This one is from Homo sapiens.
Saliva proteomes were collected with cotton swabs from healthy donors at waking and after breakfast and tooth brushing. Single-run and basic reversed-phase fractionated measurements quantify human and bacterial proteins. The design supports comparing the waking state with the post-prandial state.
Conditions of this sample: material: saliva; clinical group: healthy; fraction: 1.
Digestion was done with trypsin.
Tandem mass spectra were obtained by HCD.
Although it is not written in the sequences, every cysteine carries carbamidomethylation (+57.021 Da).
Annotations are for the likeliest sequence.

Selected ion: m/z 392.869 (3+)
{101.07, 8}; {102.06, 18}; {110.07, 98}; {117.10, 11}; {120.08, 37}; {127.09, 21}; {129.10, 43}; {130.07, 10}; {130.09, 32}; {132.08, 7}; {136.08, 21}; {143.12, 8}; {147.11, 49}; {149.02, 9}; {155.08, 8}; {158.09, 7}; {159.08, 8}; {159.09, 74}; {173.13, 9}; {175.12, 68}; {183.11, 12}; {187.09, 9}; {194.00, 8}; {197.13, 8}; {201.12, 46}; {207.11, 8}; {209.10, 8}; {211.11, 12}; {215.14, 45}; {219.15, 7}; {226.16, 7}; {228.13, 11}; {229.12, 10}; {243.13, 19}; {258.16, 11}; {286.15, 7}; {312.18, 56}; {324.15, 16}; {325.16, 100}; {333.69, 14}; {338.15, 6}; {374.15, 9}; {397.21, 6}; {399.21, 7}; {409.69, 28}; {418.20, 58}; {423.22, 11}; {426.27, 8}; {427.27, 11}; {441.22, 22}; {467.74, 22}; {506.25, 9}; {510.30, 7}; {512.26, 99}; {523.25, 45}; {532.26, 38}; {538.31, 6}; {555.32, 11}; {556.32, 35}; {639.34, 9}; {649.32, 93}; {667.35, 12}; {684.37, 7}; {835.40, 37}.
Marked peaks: 175.12 (y1), 312.18 (y2), 441.22 (y3), 512.26 (y4), 649.32 (y5), 325.16 (y5++), 835.40 (y6), 418.20 (y6++), 467.74 (y7++), 532.26 (y8++), 243.13 (b2), 158.09 (y1-NH3), 409.69 (y6-NH3++), 523.25 (y8-H2O++), 215.14 (a2), 201.12 (internal Q[Deamidated]V-CO), 209.10 (internal HA), 229.12 (internal Q[Deamidated]V), 258.16 (internal VW-CO), 286.15 (internal VW), 324.15 (internal WH), 338.15 (internal HAE), 423.22 (internal VWH), 102.06 (imm E), 110.07 (imm H), 159.09 (imm W)
Shortlist:
#1 IQ[Deamidated]VWHAEHR (prob. 0.99)
Calculated monoisotopic mass: 1175.5836 Da | Taxon: Homo sapiens | Measured neutral mass: 1175.585 Da | Residues the ladder does not order: none